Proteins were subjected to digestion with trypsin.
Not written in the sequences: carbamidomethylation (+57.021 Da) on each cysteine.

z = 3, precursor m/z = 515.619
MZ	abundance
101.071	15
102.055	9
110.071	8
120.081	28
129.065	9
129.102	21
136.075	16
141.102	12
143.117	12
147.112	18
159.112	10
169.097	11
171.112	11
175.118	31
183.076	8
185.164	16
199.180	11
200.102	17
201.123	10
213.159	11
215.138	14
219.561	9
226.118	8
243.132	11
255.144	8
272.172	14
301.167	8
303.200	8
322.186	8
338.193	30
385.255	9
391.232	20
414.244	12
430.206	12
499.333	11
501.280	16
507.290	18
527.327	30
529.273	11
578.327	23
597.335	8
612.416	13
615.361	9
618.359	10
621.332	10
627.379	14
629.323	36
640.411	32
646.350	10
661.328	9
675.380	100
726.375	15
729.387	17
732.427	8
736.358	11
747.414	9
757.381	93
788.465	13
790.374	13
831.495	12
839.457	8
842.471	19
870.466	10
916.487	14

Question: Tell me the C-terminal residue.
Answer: That is lysine (K).

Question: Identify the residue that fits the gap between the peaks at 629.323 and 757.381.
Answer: With a residue mass of 128.059, glutamine (Q) matches the gap of 128.058.

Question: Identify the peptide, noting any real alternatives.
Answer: TREEIQIPAGFGVK
Probability: 0.99

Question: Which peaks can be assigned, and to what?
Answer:
| m/z | ion |
|---|---|
| 101.071 | Q immonium |
| 102.055 | E immonium |
| 120.081 | F immonium |
| 129.102 | y1-H2O |
| 147.112 | y1 |
| 226.118 | PAG internal |
| 303.200 | y3 |
| 338.193 | y7++ |
| 430.206 | PAGFG internal |
| 507.290 | y5 |
| 529.273 | PAGFGV internal |
| 578.327 | y6 |
| 629.323 | b5 |
| 675.380 | y7 |
| 729.387 | a6 |
| 757.381 | b6 |
| 788.465 | y8 |
| 842.471 | a7 |
| 870.466 | b7 |

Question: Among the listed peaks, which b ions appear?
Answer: b5, b6 and b7.

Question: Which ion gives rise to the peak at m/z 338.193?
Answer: The signal at m/z 338.193 corresponds to y7++, namely the last 7 residues (PAGFGVK), charge 2+.